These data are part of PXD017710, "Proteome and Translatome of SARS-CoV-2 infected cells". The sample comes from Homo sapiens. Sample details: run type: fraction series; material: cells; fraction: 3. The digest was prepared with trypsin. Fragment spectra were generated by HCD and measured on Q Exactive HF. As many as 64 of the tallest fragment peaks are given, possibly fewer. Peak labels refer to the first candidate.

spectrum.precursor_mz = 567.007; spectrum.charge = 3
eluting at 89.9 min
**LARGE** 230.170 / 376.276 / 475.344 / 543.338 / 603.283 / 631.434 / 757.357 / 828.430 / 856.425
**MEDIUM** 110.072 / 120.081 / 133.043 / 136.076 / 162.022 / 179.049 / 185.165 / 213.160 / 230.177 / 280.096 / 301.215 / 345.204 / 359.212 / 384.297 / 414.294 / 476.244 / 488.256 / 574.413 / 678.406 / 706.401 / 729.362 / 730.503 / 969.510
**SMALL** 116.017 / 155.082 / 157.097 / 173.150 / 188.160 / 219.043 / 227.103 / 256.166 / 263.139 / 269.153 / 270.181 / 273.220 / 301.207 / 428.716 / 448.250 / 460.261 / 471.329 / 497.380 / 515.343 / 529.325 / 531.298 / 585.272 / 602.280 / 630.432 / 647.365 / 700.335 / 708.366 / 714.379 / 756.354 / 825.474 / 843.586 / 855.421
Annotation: 376.276 -> y1 +K[TMT6plex]; 475.344 -> y2 +V; 574.413 -> y3 +V; 631.434 -> y4 +G; 730.503 -> y5 +V; 843.586 -> y6 +L; 359.212 -> b1 +[TMT6plex]-E; 488.256 -> b2 +E; 603.283 -> b3 +D; 700.335 -> b4 +P; 757.357 -> b5 +G; 856.425 -> b6 +V; 969.510 -> b7 +L; 585.272 -> b3-H2O; 460.261 -> a2; 729.362 -> a5; 828.430 -> a6; 155.082 -> PG internal; 157.097 -> GV internal; 185.165 -> VL-CO internal; 213.160 -> VL internal; 256.166 -> VGV internal; 270.181 -> GVL internal; 230.170 -> intact tag
First choice: [TMT6plex]-EEDPGVLVGVVK[TMT6plex]
Estimated probability: 0.99
Modifications: a TMT 6/10/11-plex tag on the N-terminus and a TMT 6/10/11-plex tag on K12 | Matched intensity: 69% | Cleavages seen: 11 of 11 | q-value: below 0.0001 | Protein's organism: Homo sapiens | Neutral mass: 1697.999 Da